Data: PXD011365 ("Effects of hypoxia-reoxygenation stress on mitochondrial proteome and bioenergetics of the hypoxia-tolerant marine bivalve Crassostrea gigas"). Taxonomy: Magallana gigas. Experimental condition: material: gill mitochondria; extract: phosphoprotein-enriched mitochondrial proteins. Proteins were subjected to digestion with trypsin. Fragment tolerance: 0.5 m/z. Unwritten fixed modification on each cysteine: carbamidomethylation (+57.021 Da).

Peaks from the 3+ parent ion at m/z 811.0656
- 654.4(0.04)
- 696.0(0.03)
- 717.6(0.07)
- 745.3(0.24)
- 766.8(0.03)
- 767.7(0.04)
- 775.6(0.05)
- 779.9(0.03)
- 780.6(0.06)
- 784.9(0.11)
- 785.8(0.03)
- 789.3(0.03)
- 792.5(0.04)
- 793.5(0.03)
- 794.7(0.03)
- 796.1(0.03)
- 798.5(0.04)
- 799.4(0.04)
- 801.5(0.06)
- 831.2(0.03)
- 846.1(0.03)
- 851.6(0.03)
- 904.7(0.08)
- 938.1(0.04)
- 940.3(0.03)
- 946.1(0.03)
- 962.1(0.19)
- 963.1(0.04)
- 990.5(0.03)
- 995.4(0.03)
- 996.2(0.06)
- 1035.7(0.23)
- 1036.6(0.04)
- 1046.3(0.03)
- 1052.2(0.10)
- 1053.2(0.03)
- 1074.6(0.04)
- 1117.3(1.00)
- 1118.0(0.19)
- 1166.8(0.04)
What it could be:
1. VVYFDFQVGEEKPLFDQENK	confident
Modifications: none
Error: +0.3 ppm
Share of listed intensity explained: 51%
Cleavages seen: 4 of 19
Residues whose order the peaks leave open: D5-K12, P13-K20
Annotated peaks: 1117.3 y18²⁺; 745.3 y18³⁺; 1035.7 y17²⁺; 962.1 y16²⁺; 990.5 y8